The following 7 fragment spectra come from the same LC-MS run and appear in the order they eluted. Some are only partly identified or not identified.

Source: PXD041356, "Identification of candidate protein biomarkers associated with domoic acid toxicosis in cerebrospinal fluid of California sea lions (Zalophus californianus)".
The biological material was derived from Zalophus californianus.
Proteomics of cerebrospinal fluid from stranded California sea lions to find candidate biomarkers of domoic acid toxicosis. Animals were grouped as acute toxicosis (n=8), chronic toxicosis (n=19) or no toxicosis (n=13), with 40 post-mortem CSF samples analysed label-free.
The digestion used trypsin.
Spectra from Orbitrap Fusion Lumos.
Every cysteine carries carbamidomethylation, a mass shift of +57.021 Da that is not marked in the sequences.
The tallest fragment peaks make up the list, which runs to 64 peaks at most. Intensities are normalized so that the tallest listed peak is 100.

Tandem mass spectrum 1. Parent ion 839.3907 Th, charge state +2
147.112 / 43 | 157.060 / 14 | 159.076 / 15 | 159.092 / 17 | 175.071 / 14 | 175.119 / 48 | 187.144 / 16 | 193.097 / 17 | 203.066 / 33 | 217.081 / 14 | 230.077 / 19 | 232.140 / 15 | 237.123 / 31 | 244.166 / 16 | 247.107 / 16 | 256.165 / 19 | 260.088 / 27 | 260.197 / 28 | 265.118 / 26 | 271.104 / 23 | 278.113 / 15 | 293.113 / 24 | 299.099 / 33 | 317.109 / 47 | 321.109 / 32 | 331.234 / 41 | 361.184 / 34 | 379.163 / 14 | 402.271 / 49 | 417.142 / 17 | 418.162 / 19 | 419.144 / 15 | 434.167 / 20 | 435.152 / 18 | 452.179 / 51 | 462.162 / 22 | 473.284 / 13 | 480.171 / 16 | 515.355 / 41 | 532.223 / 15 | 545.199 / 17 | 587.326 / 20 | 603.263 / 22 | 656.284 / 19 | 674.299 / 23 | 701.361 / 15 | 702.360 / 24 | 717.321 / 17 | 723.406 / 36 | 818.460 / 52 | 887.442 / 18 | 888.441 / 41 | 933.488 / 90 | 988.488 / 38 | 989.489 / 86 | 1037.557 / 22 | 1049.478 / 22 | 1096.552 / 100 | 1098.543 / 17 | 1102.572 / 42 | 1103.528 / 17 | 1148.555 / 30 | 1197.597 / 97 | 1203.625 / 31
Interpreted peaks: [(147.11, "y1 +K"), (260.20, "y2 +L"), (331.23, "y3 +A"), (402.27, "y4 +A"), (515.36, "y5 +L"), (818.46, "y8 +TSD"), (933.49, "y9 +D"), (1096.55, "y10 +Y"), (1197.60, "y11 +T"), (203.07, "b2 +SD"), (260.09, "b3 +G"), (317.11, "b4 +G"), (480.17, "b5 +Y"), (299.10, "b4-H2O"), (462.16, "b5-H2O"), (175.07, "a2"), (452.18, "a5"), (230.08, "internal DGG"), (256.17, "internal LAA"), (278.11, "internal GGY"), (379.16, "internal GGYT"), (419.14, "internal DTSD")]
Plausible peptides:
1. SDGGYTYDTSDLAALK as its M+1 isotope (firm)
Theoretical neutral mass: 1675.7577 Da
Explained intensity: 46%
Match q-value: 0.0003

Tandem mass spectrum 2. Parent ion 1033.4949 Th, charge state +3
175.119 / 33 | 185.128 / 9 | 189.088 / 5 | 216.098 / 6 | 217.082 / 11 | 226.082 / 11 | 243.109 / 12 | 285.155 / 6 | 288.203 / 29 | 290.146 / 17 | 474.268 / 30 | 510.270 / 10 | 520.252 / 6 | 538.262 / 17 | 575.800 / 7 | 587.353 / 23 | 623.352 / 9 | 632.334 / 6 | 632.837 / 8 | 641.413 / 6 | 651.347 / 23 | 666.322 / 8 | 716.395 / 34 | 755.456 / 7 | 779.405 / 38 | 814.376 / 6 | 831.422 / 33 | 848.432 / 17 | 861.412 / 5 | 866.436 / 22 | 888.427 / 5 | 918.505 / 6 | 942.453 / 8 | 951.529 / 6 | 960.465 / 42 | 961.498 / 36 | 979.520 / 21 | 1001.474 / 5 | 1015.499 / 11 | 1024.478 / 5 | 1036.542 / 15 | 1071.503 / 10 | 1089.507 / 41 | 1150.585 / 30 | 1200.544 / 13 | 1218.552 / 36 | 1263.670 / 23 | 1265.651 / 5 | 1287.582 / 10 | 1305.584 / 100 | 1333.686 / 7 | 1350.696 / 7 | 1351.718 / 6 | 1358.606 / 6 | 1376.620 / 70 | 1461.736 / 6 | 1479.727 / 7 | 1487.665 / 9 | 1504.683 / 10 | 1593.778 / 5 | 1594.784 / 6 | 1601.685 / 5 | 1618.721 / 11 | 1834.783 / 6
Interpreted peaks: [(175.12, "y1 +R"), (288.20, "y2 +L"), (474.27, "y4 +GE"), (587.35, "y5 +L"), (716.40, "y6 +E"), (831.42, "y7 +D"), (960.47, "y8 +E"), (1089.51, "y9 +E"), (1218.55, "y10 +E"), (1305.58, "y11 +S"), (1376.62, "y12 +A"), (1504.68, "y13 +Q"), (1618.72, "y14 +N"), (1834.78, "y16 +SE"), (185.13, "b2 +IA"), (538.26, "b5 +ESH"), (651.35, "b6 +L"), (779.41, "b7 +Q"), (866.44, "b8 +S"), (979.52, "b9 +I"), (1036.54, "b10 +G"), (1150.59, "b11 +N"), (575.80, "b11++"), (1263.67, "b12 +L"), (632.33, "b12++"), (1350.70, "b13 +S"), (1593.78, "b15 +EN"), (942.45, "y8-H2O"), (1071.50, "y9-H2O"), (1200.54, "y10-H2O"), (1287.58, "y11-H2O"), (1358.61, "y12-H2O"), (1487.67, "y13-NH3"), (1601.69, "y14-NH3"), (520.25, "b5-H2O"), (848.43, "b8-H2O"), (1333.69, "b13-NH3"), (1461.74, "b14-H2O"), (888.43, "b17-NH3++"), (510.27, "a5"), (623.35, "a6"), (951.53, "a9"), (189.09, "internal ES-CO"), (216.10, "internal QS"), (217.08, "internal ES"), (243.11, "internal NQ"), (285.16, "internal IGN"), (632.84, "b12++ M+1"), (1594.78, "b15 M+1")]
Plausible peptides:
1. IAESHLQSIGNLSENQASEEEDELGELR as its M+1 isotope (firm)
Theoretical neutral mass: 3096.4483 Da
Explained intensity: 86%
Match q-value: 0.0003

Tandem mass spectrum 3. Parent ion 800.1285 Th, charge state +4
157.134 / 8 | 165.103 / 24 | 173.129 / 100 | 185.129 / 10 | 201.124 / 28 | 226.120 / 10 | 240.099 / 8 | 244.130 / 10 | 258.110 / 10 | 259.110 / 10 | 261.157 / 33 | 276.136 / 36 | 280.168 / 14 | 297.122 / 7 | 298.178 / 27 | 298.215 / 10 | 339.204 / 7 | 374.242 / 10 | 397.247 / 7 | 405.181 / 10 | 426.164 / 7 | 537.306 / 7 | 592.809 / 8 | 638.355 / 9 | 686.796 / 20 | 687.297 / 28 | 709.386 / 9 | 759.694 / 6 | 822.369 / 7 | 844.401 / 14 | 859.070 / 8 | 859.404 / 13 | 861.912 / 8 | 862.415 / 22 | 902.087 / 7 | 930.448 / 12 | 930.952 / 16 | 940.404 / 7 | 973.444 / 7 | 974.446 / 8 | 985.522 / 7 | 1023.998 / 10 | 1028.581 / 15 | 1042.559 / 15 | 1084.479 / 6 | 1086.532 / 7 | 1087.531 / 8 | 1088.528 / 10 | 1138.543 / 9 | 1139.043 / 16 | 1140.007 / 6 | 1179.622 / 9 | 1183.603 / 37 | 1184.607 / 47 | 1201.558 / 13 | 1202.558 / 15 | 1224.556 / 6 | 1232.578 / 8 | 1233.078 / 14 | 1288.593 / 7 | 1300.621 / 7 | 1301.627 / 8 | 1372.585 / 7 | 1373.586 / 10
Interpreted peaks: [(261.16, "y2 +NK"), (374.24, "y3 +I"), (537.31, "y4 +Y"), (638.36, "y5 +T"), (709.39, "y6 +A"), (1042.56, "y9 +GYL"), (1179.62, "y10 +H"), (861.91, "y14++"), (930.45, "y15++ +H"), (1138.54, "y19++"), (1232.58, "y21++ +GM"), (201.12, "b2 +SI"), (244.13, "y2-NH3"), (173.13, "a2"), (405.18, "internal FQE"), (862.42, "y14++ M+1"), (930.95, "y15++ M+1"), (1139.04, "y19++ M+1"), (1233.08, "y21++ M+1")]
Plausible peptides:
1. SIFQEQGMTESVHNWQDHGYLATYINK as its M+1 isotope (good)
2. SIFQEQGMTESVHN(deam)WQDHGYLATYINK (speculative)
Theoretical neutral mass: 3195.4720 Da
Explained intensity: 38%
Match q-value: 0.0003

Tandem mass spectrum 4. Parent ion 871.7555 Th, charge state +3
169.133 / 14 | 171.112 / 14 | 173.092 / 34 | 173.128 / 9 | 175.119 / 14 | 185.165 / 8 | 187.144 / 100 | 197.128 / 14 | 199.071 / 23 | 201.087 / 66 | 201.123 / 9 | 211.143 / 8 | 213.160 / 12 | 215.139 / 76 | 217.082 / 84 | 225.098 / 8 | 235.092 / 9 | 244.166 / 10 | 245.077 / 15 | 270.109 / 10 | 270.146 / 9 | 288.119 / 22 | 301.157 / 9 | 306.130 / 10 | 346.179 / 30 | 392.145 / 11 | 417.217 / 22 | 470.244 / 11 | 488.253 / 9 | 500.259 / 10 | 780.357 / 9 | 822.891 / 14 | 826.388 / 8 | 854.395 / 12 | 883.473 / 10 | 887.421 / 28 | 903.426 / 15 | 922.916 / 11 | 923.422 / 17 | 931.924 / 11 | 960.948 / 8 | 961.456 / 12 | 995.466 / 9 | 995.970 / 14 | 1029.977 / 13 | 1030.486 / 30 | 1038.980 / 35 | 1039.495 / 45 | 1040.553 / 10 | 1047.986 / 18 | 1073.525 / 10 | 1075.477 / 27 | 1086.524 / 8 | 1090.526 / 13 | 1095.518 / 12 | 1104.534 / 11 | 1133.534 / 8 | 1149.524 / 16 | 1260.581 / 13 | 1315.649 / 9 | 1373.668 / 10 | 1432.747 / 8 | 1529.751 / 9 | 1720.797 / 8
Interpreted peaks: [(235.09, "y2 +ES"), (306.13, "y3 +A"), (215.14, "b2 +TL"), (346.18, "b3 +M"), (417.22, "b4 +A"), (488.25, "b5 +A"), (903.43, "b9"), (1075.48, "b11 +GD"), (1260.58, "b13 +GK"), (1373.67, "b14 +I"), (1529.75, "b16 +GV"), (822.89, "b17++ +D"), (887.42, "b18++ +E"), (960.95, "b19++ +F"), (1047.99, "b21++ +SS"), (1104.53, "b22++ +L"), (217.08, "y2-H2O"), (288.12, "y3-H2O"), (197.13, "b2-H2O"), (470.24, "b5-H2O"), (995.47, "b20-H2O++"), (995.97, "b20-NH3++"), (1038.98, "b21-H2O++"), (1095.52, "b22-H2O++"), (187.14, "a2"), (171.11, "internal IG"), (173.09, "internal AE-CO"), (173.13, "internal SL-CO"), (185.17, "internal LV-CO"), (201.09, "internal AE"), (201.12, "internal SL"), (213.16, "internal LV"), (245.08, "internal DE"), (392.15, "internal DEF"), (961.46, "b19++ M+1")]
Plausible peptides:
1. TLMAAGDKDGDGKIGVDEFSSLVAES as its M+1 isotope (firm)
Theoretical neutral mass: 2611.2323 Da
Explained intensity: 68%
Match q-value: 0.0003

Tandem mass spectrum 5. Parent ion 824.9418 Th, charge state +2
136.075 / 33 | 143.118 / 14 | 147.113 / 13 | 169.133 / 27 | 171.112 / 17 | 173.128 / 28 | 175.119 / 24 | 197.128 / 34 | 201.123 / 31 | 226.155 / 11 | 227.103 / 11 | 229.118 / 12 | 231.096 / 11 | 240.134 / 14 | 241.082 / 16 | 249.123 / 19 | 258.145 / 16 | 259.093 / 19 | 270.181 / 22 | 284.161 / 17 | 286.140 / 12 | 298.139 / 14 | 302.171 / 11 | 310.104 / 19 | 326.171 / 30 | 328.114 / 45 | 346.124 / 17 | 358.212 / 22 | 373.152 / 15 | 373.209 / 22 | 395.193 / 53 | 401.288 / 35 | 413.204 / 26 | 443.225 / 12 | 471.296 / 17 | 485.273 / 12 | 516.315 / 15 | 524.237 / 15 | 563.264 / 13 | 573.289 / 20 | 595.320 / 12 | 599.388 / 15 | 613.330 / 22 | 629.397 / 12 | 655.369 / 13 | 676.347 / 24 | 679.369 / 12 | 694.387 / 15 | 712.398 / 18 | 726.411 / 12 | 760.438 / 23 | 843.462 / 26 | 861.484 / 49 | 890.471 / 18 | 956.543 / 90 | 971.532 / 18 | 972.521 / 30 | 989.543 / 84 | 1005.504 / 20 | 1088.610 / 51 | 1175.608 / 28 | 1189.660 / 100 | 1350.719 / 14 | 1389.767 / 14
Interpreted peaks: [(175.12, "y1 +R"), (401.29, "y3 +IL"), (516.32, "y4 +D"), (629.40, "y5 +I"), (760.44, "y6 +M"), (861.48, "y7 +T"), (989.54, "y8 +Q"), (1088.61, "y9 +V"), (1189.66, "y10 +T"), (1389.77, "y12 +SI"), (259.09, "b2 +EE"), (346.12, "b3 +S"), (971.53, "y8-H2O"), (972.52, "y8-NH3"), (241.08, "b2-H2O"), (328.11, "b3-H2O"), (231.10, "a2"), (284.16, "internal SIT-H2O"), (302.17, "internal SIT")]
Plausible peptides:
1. EESITVQTMIDILR as its M+1 isotope (firm)
Theoretical neutral mass: 1646.8549 Da
Explained intensity: 38%
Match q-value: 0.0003

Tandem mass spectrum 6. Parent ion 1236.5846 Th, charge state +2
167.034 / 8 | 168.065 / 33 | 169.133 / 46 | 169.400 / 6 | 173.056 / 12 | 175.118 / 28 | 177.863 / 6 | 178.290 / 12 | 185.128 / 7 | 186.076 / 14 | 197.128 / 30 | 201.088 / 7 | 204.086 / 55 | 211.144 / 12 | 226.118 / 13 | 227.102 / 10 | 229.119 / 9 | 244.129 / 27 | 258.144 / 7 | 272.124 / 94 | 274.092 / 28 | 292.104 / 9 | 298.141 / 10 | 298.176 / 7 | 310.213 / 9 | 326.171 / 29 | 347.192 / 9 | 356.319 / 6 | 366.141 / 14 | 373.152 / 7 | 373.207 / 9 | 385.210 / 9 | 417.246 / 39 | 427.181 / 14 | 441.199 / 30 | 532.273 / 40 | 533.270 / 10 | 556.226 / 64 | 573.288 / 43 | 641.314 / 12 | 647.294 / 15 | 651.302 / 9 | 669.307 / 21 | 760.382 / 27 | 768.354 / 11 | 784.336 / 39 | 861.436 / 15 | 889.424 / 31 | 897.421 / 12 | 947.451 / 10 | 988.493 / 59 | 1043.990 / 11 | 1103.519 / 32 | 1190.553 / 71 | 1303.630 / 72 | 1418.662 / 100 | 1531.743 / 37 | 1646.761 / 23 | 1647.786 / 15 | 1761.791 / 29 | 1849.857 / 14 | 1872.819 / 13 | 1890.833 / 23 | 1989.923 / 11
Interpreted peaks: [(175.12, "y1 +R"), (417.25, "y3 +LE"), (532.27, "y4 +D"), (647.29, "y5 +D"), (760.38, "y6 +L"), (889.42, "y7 +E"), (988.49, "y8 +V"), (1103.52, "y9 +D"), (1190.55, "y10 +S"), (1303.63, "y11 +L"), (1418.66, "y12 +D"), (1531.74, "y13 +I"), (1646.76, "y14 +D"), (1761.79, "y15 +D"), (1890.83, "y16 +E"), (1989.92, "y17 +V"), (1043.99, "y18++ +P"), (173.06, "b2 +DG"), (272.12, "b3 +V"), (385.21, "b4 +L"), (1872.82, "y16-H2O"), (244.13, "a3"), (169.13, "internal PV-CO"), (197.13, "internal PV"), (211.14, "internal LP"), (229.12, "internal VE"), (310.21, "internal VLP"), (326.17, "internal PVE"), (441.20, "internal PVED"), (556.23, "internal PVEDD"), (669.31, "internal PVEDDI")]
Plausible peptides:
1. DGVLPVEDDIDLSDVELDDLER as its M+1 isotope (good)
Theoretical neutral mass: 2470.1599 Da
Explained intensity: 69%
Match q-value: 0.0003

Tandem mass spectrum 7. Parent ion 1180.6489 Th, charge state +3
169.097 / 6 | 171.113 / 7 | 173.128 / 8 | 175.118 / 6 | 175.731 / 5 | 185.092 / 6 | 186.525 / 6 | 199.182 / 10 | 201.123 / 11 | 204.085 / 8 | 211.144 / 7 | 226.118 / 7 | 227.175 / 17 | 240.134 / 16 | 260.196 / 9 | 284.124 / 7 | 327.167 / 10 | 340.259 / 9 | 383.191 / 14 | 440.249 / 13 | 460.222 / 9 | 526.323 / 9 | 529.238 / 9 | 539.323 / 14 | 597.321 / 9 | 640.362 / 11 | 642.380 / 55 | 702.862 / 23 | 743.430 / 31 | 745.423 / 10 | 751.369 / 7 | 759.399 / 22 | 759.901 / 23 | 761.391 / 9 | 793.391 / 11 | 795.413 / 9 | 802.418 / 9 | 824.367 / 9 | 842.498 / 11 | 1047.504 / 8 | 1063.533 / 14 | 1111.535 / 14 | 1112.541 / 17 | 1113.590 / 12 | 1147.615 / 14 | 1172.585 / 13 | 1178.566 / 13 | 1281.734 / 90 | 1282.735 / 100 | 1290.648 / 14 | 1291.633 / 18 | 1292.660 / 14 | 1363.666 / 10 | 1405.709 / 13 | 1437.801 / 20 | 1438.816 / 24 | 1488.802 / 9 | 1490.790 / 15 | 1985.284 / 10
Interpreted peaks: [(260.20, "y2 +IK"), (642.38, "y6"), (743.43, "y7 +T"), (842.50, "y8 +V"), (1281.73, "y13"), (227.18, "b2 +LL"), (340.26, "b3 +L"), (526.32, "b5 +AD"), (1063.53, "b10"), (1290.65, "b13 +GGI"), (702.86, "b14++ +N"), (759.40, "b15++ +L"), (199.18, "a2"), (240.13, "internal PAA"), (284.12, "internal PAD"), (327.17, "internal PAAS"), (383.19, "internal PADV"), (440.25, "internal PAASL"), (759.90, "b15++ M+1"), (1282.74, "y13 M+1")]
Plausible peptides:
1. LLLADEN(deam)GHVGGINLLAAGAMAGVPAASLVTPADVIK (fair)